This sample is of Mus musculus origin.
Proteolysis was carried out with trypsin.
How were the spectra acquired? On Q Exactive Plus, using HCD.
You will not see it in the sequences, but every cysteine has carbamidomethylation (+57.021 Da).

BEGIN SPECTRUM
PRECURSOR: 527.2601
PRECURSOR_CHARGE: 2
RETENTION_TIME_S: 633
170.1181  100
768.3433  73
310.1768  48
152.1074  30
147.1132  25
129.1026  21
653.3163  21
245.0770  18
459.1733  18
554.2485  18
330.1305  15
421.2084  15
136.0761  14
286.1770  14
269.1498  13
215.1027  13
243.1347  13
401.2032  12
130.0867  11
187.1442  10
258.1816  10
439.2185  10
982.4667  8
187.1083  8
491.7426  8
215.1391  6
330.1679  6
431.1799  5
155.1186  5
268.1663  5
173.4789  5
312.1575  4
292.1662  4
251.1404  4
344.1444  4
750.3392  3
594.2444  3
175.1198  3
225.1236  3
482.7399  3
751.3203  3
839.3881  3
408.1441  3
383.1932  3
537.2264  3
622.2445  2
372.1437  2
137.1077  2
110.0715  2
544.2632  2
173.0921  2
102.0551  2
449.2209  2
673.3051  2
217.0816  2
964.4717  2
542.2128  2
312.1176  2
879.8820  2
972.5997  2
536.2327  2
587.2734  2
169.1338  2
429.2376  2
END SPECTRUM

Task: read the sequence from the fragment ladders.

Taking the precursor at m/z 527.2601 with its charge of 2+, we get a neutral mass of 1052.506 Da.

y series, read from the C-terminus, beginning at water plus a proton (19.018):
y1 147.1132: +128.0954 = K
y2 310.1768: +163.0636 = Y
y3 439.2185: +129.0417 = E
y4 554.2485: +115.0300 = D
y5 653.3163: +99.0678 = V
y6 768.3433: +115.0270 = D
y? 982.4667: +214.1234 = perhaps L/I + T (order unknown)
Taking the last y ion from MH+ leaves 71.05 = A

Take a proton (1.007) as the start and read the b series from the N-terminus:
b? 286.1770: +285.1697 = unidentified residues
b? 401.2032: +115.0262 = D

So far the sequence reads A(214.1234 Da)DVDEYK, with masses in place of the unread parts.

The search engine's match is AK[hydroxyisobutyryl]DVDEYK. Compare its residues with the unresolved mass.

214.1234 Da is K[hydroxyisobutyryl], whose residues add up to 214.132.
Whole peptide: calculated 1052.503 Da, measured 1052.506.

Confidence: probable, 90%
Interpreted peaks: 147.1132 = y1, 310.1768 = y2, 439.2185 = y3, 554.2485 = y4, 653.3163 = y5, 768.3433 = y6, 982.4667 = y7, 491.7426 = y7²⁺, 286.1770 = b2, 401.2032 = b3, 129.1026 = y1-H2O, 130.0867 = y1-NH3, 292.1662 = y2-H2O, 421.2084 = y3-H2O, 536.2327 = y4-H2O, 537.2264 = y4-NH3, 750.3392 = y6-H2O, 751.3203 = y6-NH3, 964.4717 = y7-H2O, 482.7399 = y7-H2O²⁺, 268.1663 = b2-H2O, 269.1498 = b2-NH3, 383.1932 = b3-H2O, 258.1816 = a2, 187.1083 = int. DV-CO, 215.1027 = int. DV, 217.0816 = int. DE-CO, 245.0770 = int. DE, 330.1305 = int. DVD, 330.1679 = int. K[hydroxyisobutyryl]D, 344.1444 = int. VDE, 408.1441 = int. DEY, 429.2376 = int. K[hydroxyisobutyryl]DV, 459.1733 = int. DVDE, 544.2632 = int. K[hydroxyisobutyryl]DVD, 102.0551 = immonium E, 136.0761 = immonium Y